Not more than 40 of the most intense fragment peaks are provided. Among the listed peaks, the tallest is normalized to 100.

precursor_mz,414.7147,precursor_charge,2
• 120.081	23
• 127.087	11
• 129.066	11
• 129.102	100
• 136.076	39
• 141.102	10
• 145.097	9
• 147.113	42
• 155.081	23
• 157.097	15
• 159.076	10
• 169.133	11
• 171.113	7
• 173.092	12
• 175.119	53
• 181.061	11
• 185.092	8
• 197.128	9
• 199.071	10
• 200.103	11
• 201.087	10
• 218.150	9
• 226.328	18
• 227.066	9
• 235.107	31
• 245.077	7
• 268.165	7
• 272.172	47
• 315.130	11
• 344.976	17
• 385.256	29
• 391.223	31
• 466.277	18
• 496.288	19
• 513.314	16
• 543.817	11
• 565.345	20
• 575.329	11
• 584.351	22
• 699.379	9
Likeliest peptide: EDAQLPR
Confidence in the match: firm, 99%
PTMs: none
Chemical formula: C34H57N11O13
Monoisotopic mass: 827.4137 Da
Error: +1.3 ppm
Bond coverage: 6 of 6
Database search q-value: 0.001
Species: Rattus norvegicus
Observed mass: 827.415 Da
Residues the ladder does not order: none
Fragment matches:
mz,ion
175.119,y1
272.172,y2
385.256,y3
513.314,y4
584.351,y5
699.379,y6
245.077,b2
496.288,y4-NH3
227.066,b2-H2O
315.130,internal DAQ

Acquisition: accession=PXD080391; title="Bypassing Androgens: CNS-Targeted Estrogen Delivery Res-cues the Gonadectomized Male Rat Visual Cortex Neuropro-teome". The sample was prepared from Rattus norvegicus. The study asks how androgen deprivation by orchiectomy changes the visual cortex proteome of male Brown Norway rats. It also tests whether brain-targeted estradiol delivery from DHED prodrug eye drops reverses these changes. The discovery comparison is intact (naive) versus orchiectomized rats, n=5 each; a second set compares orchiectomized rats given DHED or vehicle eye drops for 21 days. Sample conditions: strain: Brown Norway; material: visual cortex; treatment: orchiectomy. Digestion protease: trypsin. For these measurements the instrument was Orbitrap Exploris 480.